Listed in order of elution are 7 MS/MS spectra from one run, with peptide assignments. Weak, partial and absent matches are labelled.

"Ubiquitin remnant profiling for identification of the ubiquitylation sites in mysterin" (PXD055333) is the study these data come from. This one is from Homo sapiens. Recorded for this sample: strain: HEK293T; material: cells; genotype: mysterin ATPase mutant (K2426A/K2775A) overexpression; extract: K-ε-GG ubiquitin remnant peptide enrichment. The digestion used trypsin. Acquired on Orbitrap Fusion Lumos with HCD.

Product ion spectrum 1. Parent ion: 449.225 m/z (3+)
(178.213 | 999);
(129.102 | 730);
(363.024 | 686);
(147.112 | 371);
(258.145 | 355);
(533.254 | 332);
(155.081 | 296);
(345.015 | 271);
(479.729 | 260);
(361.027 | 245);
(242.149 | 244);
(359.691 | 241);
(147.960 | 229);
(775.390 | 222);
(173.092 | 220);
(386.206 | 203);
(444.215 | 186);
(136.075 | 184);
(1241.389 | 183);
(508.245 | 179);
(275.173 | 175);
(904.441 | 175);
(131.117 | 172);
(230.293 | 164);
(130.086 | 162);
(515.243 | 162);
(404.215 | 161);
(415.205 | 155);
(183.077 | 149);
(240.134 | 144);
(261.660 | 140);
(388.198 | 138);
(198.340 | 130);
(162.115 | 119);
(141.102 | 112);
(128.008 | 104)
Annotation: y1 +K 147.112; y2 +Q 275.173; y3 +E 404.215; y4 +E 533.254; y5 +K(+114.04) 775.390; y5^2 388.198; y6 +E 904.441; y1-18 129.102; y1-17 130.086; y2-17 258.145; y3-18 386.206; y4-18 515.243; y6-17^2 444.215; y7-17^2 508.245; b2-18 183.077; a2 173.092
Putative peptide: EALQEK(+114.04)EEQK
Confidence in the match: 99%

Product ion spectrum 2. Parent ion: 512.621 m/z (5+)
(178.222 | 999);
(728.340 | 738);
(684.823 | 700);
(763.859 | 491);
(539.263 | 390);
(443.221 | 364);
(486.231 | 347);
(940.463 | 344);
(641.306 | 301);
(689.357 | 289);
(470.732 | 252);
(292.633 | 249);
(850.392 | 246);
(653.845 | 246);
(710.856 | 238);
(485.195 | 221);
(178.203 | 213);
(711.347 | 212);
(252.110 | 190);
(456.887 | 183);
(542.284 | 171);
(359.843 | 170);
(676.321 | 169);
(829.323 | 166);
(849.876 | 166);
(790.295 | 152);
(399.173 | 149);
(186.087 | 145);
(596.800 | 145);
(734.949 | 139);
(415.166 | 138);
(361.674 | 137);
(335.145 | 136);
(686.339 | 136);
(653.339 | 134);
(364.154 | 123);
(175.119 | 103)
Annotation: y1 +R 175.119; y3 +HM 443.221; y4 +V 542.284; y5 +F 689.357; y8 +GGH 940.463; y8^2 470.732; y9^2 +H 539.263; y9^3 359.843; y11^2 +GF 641.306; y12^2 +S 684.823; y12^3 456.887; y13^2 +S 728.340; y14^2 +A 763.859; y16^2 +GD 849.876; b9 790.295; GGA internal 186.087; GGH internal 252.110
Putative peptide: GM(+15.99)GGHGYGGAGDASSGFHGGHFVHMR
Confidence in the match: 90%

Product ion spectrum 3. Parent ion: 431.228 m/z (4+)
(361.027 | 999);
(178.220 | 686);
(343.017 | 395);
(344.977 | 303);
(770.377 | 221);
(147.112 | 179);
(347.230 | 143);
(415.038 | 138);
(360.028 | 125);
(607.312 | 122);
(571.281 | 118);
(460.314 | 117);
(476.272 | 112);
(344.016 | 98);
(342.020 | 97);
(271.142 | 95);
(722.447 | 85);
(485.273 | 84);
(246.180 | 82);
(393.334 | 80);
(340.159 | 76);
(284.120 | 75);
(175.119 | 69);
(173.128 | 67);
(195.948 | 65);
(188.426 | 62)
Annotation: y1 +K 147.112; y2 +V 246.180; y3 +T 347.230; y4 +E 476.272; y5 +M 607.312; y6 +Y 770.377; b2-17 340.159
Putative peptide: NK(+114.04)PGEIAKYMETVK
Confidence in the match: 65%
Competing matches: NKPGEIAK(+114.04)YMETVK (25%)
The site of the modification is ambiguous.

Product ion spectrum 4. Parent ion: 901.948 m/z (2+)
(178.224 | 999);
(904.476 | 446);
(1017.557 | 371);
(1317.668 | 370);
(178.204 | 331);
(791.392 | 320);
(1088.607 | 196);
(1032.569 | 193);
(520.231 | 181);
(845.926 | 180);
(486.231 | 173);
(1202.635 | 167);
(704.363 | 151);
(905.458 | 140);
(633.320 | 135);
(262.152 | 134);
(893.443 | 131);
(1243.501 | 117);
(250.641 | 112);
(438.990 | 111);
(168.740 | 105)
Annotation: y2 +SR 262.152; y4 +EE 520.231; y5 +I 633.320; y6 +A 704.363; y7 +S 791.392; y8 +L 904.476; y9 +L 1017.557; y10 +A 1088.607; y11 +N 1202.635; y12 +D 1317.668; b3 +NEK(+114.04) 486.231; p-17^2 893.443
Putative peptide: NEK(+114.04)DNALLSAIEESR
Confidence in the match: 99%

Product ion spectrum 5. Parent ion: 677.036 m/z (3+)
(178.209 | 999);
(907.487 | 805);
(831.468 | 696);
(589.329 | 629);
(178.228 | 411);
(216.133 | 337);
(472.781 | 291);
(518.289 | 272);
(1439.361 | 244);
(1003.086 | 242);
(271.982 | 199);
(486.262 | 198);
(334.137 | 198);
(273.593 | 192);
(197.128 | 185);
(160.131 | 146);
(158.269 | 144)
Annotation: y4 518.289; y5 +A 589.329; y6 +K(+114.04) 831.468; y7^2 +I 472.781; y16^2 907.487; b2 +SK 216.133; PV internal 197.128
Putative peptide: SKPVTEGTGDIIK(+114.04)ALTER
Confidence in the match: 90%

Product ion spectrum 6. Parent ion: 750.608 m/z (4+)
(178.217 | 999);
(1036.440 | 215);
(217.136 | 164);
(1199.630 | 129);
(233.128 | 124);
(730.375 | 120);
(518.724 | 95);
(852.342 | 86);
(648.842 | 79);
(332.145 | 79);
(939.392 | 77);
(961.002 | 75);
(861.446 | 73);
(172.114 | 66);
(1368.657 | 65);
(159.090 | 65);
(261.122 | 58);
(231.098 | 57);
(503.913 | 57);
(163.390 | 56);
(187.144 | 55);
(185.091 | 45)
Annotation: y7 852.342; y8 +S 939.392; y9 +P 1036.440; y9^2 518.724; a2 217.136; TET internal 332.145
Putative peptide: MIPYPLEK(+114.04)GHLFYPYPSC(+57.02)TETADR
Confidence in the match: 60%

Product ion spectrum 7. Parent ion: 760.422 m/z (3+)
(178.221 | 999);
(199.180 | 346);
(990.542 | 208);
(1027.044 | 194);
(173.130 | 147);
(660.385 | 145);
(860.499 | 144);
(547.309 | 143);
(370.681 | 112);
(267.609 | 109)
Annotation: y5 547.309; y6 +I 660.385; y8 +SL 860.499; y17^2 1027.044; a2 199.180
Putative peptide: LITYLDQTTQK(+114.04)SLIATVEK
Confidence in the match: 60%